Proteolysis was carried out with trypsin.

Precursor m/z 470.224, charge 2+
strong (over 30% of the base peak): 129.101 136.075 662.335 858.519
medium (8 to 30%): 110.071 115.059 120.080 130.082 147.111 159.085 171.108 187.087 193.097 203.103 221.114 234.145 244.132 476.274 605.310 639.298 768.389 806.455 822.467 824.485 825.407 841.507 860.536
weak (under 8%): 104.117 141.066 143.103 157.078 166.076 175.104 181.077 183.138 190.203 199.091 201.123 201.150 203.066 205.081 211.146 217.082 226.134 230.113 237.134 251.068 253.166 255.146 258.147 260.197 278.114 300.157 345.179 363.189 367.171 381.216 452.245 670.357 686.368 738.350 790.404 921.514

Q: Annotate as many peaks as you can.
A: y1 147.111 | y2 234.145 | y3 363.189 | y4 476.274 | y5 605.310 | y6 662.335 | y7 825.407 | b3 278.114 | y1-H2O 129.101 | y3-H2O 345.179 | int GEL 300.157 | immonium Y 136.075

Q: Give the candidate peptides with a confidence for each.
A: GGYGELESK
Estimated probability: 0.99